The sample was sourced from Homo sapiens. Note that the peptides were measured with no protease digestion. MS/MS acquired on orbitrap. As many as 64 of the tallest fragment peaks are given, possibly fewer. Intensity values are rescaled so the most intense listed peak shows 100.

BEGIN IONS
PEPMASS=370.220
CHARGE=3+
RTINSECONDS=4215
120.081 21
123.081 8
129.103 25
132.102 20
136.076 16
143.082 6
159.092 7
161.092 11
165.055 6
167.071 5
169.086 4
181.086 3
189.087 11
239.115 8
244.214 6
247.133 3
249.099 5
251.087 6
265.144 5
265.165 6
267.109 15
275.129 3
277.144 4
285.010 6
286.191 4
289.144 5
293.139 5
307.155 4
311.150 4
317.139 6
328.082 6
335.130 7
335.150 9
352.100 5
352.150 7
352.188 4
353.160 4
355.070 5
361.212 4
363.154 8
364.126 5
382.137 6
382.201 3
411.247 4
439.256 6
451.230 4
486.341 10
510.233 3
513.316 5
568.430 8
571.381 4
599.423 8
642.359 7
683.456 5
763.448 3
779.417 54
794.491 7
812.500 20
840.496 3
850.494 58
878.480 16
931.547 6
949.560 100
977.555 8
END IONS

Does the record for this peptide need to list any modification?
Negative.

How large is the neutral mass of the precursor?
1107.638 Da, where the mass equals 3 times (m/z − 1.00728).

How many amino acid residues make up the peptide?
9 residues.

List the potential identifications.
1. HEDKIRVVL: secure

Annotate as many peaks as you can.
y1 = 132.102 | a2 = 239.115 | b2-H2O = 249.099 | b2 = 267.109 | b3-H2O = 364.126 | b3 = 382.137 | y4 = 486.341 | b4 = 510.233 | internal DKIR = 513.316 | y5 = 599.423 | b6 = 779.417 | a7 = 850.494 | b7 = 878.480 | a8 = 949.560 | b8 = 977.555

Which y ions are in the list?
y1, y4 and y5.

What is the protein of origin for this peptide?
EH domain-containing protein 2 (EHD2, Q9NZN4), residues 210 to 218 (shared; other genes: 1).

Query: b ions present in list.
b2, b3, b4, b6, b7 and b8.